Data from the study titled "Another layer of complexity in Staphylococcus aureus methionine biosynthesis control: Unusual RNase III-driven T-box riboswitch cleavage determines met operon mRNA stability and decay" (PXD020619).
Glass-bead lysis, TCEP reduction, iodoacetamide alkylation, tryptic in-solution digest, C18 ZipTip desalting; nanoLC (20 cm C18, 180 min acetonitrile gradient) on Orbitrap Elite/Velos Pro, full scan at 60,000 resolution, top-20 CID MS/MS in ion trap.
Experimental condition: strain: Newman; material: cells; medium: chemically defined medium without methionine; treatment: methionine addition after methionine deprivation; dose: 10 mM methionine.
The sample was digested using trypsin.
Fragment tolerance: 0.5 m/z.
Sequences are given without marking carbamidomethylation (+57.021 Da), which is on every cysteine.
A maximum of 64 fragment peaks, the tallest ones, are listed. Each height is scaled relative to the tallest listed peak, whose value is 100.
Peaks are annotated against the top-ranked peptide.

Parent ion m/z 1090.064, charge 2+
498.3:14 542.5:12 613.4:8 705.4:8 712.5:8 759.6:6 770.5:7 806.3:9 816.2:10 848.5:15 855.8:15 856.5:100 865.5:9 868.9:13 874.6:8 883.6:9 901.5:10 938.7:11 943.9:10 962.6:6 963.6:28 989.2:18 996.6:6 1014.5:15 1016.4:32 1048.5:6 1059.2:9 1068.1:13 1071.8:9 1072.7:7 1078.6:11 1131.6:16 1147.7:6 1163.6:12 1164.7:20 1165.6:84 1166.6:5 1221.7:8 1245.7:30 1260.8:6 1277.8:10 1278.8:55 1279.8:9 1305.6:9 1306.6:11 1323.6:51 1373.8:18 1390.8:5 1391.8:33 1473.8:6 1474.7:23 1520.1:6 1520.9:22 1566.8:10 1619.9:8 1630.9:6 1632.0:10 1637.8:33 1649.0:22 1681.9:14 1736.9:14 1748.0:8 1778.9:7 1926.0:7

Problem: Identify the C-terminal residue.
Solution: Residue: arginine (R).

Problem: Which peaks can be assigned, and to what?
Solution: 498.3 is y4+ | 613.4 is y5+ +D | 712.5 is y6+ +V | 848.5 is y7+ +K[Label:13C(6)15N(2)] | 963.6 is y8+ +D | 1078.6 is y9+ +D | 1165.6 is y10+ +S | 1278.8 is y11+ +I | 1391.8 is y12+ +L | 1520.9 is y13+ +E | 1649.0 is y14+ +Q | 1748.0 is y15+ +V | 874.6 is y15++ | 938.7 is y16++ +Q | 901.5 is b8+ | 1014.5 is b9+ +I | 1566.8 is b14+ | 1681.9 is b15+ +D | 962.6 is b17++ +EI | 1147.7 is y10-H2O+ | 1260.8 is y11-H2O+ | 1373.8 is y12-H2O+ | 1630.9 is y14-H2O+ | 816.2 is y14-H2O++ | 865.5 is y15-H2O++ | 770.5 is b7-H2O+ | 883.6 is b8-H2O+ | 996.6 is b9-H2O+ | 989.2 is y17++ or b18-H2O++ | 1166.6 is y10+ isotope | 1279.8 is y11+ isotope

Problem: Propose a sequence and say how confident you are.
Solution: TTTQVQELISDDK[Label:13C(6)15N(2)]VDEIAR[Label:13C(6)15N(4)] - high

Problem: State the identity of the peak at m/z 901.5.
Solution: mz=901.5; ion=b8+; description=the first 8 residues (TTTQVQEL), charge 1+

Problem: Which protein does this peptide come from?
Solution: DNA repair protein RecN (recN, A0A0H3KCW4), residues 515 to 533.

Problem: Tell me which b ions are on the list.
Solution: b8, b9, b14, b15 and b17.